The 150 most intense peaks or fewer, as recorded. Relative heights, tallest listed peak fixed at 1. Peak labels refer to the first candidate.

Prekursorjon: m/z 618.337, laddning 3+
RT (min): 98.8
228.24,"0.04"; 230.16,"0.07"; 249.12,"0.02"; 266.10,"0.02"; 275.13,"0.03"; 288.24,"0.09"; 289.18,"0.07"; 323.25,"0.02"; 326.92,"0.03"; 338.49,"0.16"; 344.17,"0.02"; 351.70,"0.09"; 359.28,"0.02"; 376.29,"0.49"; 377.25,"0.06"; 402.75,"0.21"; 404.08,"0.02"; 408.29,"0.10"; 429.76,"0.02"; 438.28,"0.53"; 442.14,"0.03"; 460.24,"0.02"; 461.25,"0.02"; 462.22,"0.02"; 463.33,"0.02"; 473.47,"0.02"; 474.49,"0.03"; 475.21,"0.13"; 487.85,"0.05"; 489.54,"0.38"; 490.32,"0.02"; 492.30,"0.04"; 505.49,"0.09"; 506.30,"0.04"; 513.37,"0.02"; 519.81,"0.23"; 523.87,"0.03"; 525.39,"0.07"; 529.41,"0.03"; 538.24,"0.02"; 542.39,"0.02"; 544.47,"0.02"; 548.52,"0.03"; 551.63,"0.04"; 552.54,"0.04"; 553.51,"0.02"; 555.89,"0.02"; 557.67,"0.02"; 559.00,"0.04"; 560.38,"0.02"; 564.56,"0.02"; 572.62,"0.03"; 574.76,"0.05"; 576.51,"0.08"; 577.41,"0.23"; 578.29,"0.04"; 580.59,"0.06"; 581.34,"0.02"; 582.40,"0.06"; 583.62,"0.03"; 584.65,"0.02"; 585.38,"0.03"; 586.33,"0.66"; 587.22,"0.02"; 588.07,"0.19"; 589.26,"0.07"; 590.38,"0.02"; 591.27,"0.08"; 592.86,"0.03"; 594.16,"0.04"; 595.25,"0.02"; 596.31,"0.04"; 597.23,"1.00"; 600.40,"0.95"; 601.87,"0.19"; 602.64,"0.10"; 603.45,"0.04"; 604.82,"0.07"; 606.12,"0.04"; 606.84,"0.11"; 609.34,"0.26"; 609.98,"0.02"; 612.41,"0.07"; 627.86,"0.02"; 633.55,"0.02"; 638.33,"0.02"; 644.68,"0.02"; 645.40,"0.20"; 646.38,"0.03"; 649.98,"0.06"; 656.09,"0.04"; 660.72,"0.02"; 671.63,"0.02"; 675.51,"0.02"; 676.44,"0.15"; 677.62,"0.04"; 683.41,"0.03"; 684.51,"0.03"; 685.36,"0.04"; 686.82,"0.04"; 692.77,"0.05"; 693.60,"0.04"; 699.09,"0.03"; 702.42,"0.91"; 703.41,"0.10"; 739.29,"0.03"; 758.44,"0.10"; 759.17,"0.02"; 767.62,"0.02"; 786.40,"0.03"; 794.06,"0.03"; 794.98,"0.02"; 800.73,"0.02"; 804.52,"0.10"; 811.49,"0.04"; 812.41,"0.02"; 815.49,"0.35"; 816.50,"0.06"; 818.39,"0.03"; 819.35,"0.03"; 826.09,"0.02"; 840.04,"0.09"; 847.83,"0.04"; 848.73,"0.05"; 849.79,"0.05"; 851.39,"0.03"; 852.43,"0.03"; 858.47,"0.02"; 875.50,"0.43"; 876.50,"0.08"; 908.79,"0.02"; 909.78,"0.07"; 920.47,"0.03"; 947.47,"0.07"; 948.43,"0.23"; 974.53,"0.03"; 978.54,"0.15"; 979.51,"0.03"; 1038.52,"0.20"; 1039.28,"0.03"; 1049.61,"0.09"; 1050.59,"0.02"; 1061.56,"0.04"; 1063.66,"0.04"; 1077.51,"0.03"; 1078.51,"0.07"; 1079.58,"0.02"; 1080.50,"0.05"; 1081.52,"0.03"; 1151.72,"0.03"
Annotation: y3 +HYR 475.21 | y5 +GI 645.40 | y6 +G 702.42 | y6^2+ 351.70 | y7 +I 815.49 | y7^2+ 408.29 | y8 +Y 978.54 | y8^2+ 489.54 | y9 +A 1049.61 | b3 +[+229.1629]-M[+15.9949]TV 577.41 | b4 +V 676.44 | b5 +Q 804.52 | b5^2+ 402.75 | b6 +A 875.50 | b6^2+ 438.28 | b7 +Y 1038.52 | b7^2+ 519.81 | b8 +I 1151.72 | b8^2+ 576.51 | b12^2+ 758.44 | b13^2+ +Y 840.04 | b3 isotope 578.29 | y5 isotope 646.38 | b4 isotope 677.62 | y6 isotope 703.41 | y7 isotope 816.50 | b6 isotope 876.50 | y8 isotope 979.51 | y9 isotope 1050.59
Assignment: [+229.1629]-M[+15.9949]TVVQAYIGGIHYR (prob. 99%)
Modifications: a TMT 6/10/11-plex tag on the N-terminus and oxidation on M1; Matched intensity: 39%; Backbone bonds with an ion: 10 of 13; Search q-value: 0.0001; Species: Homo sapiens; Neutral mass: 1851.989 Da

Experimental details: Species: Homo sapiens. Recorded for this sample: run type: fraction series; strain: Jurkat; material: cells; health: T-cell acute lymphoblastic leukemia cell line; time: 4 hours; tmt channels: vehicle (DMSO) x3, ALV1 1 µM, ALV2 1 µM; fraction: 8. Enzyme: trypsin. Instrument: Orbitrap Fusion Lumos, CID. Expect fragment mass errors of up to 0.5 m/z.